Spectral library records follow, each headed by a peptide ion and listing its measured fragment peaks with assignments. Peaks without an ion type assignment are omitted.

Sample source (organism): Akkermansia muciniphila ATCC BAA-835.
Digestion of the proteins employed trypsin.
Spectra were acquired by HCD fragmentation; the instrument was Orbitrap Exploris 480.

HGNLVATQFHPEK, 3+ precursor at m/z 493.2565
101.071	7	immonium Q
110.071	49	immonium H
120.081	8	immonium F
129.102	15	y1-H2O
130.086	8	y1-NH3
147.113	12	y1
195.089	8	b2
227.103	7	int. PE
230.114	4	int. TQ
235.120	4	int. HP
261.145	10	b5(2+)
291.121	4	b3-H2O
309.129	23	b3
373.208	45	y3
384.689	4	y6-NH3(2+)
394.220	14	a4
422.215	100	b4
443.725	6	y7(2+)
479.240	4	y8(2+)
487.254	8	precursor-H2O(3+)
510.268	12	y4
514.239	5	int. TQFH
521.283	34	b5
592.320	22	b6
657.335	18	y5
675.354	8	b7-H2O
693.366	4	b7
767.383	3	y6-H2O
768.371	10	y6-NH3
785.391	12	y6
821.432	6	b8
886.443	22	y7
939.471	5	y8-H2O
957.477	27	y8
968.495	7	b9
Estimated probability: 99%